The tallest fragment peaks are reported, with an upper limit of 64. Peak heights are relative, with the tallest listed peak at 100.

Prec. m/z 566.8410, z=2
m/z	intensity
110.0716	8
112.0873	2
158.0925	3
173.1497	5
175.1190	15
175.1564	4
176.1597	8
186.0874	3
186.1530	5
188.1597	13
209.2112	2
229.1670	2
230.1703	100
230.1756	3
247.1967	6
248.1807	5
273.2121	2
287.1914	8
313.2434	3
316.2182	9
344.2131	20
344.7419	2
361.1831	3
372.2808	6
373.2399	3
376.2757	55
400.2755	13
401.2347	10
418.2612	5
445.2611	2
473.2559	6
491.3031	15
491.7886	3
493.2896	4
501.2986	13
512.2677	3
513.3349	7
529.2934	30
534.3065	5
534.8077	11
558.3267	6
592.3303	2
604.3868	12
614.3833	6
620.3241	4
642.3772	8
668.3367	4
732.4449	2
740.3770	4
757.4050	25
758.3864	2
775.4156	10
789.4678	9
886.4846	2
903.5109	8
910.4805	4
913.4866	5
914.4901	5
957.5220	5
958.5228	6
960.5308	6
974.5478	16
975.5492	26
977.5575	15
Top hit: [TMT6plex]-NGGAIDK[TMT6plex]
Posterior probability: 95%
Chemical formula: C43[13C]8H87N11[15N]2O15; Precursor error: +1.8 ppm; Matched intensity: 54%; Cleavages seen: 5 of 6; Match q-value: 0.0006; Protein: UBX domain-containing protein 7 (UBXN7, O94888); Position in protein: 127-133; Species: Homo sapiens
Interpreted peaks:
376.28 → y1
491.30 → y2
604.39 → y3
732.44 → y5
789.47 → y6
344.21 → b1
401.23 → b2
529.29 → b4
642.38 → b5
757.41 → b6
512.27 → b4-NH3
740.38 → b6-NH3
316.22 → a1
373.24 → a2
501.30 → a4
614.38 → a5
558.33 → precursor-NH3 2+
186.09 → int GGA
230.17 → intact tag

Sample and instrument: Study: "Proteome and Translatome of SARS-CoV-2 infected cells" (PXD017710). The sample analysed here came from Homo sapiens. Recorded for this sample: run type: fraction series; material: cells; fraction: 4. Digest: trypsin. For these measurements the instrument was Q Exactive HF and fragmentation was done by HCD.